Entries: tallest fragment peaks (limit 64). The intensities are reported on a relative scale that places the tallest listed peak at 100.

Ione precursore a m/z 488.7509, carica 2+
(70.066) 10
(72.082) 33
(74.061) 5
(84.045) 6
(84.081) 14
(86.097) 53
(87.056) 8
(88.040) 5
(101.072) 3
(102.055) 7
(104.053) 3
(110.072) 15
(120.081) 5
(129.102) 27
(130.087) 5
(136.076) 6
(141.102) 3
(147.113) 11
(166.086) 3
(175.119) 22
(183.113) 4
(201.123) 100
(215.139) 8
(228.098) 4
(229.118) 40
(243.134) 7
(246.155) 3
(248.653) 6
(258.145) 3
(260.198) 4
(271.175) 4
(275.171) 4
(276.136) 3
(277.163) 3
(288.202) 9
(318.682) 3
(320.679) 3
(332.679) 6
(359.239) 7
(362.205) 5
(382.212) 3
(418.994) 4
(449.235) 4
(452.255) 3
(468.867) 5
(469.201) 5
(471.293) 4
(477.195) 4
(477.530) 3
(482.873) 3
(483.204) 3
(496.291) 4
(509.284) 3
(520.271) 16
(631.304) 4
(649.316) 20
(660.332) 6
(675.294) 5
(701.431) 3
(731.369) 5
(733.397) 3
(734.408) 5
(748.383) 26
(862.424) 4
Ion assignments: 147.11 -> y1 +K, 275.17 -> y2 +Q, 362.21 -> y3 +S, 449.24 -> y4 +S, 520.27 -> y5 +A, 649.32 -> y6 +E, 748.38 -> y7 +V, 229.12 -> b2 +DI, 129.10 -> y1-H2O, 130.09 -> y1-NH3, 258.15 -> y2-NH3, 631.30 -> y6-H2O, 88.04 -> a1, 201.12 -> a2, 72.08 -> imm(V), 84.05 -> imm(E-H2O), 84.08 -> imm(K-NH3), 86.10 -> imm(L/I), 101.07 -> imm(Q), 102.06 -> imm(E)
Leading candidate: DIVEASSQK
Probability correct: 99%
Close rivals: n/a
Precursor error: -0.0 ppm | Matched intensity: 63% | Backbone bonds with an ion: 7 of 8 | From protein: Cap-specific mRNA (nucleoside-2'-O-)-methyltransferase 1 (CMTR1, Q8N1G2) | Species: Homo sapiens | Precursor neutral mass: 975.487 Da

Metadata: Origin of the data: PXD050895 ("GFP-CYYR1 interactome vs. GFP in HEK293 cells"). Sample organism: Homo sapiens. Recorded for this sample: strain: HEK293; material: cell lysate; extract: GFP-Trap affinity pull-down. The enzyme used for digestion was trypsin. MS/MS on Q Exactive HF-X, fragmentation by HCD.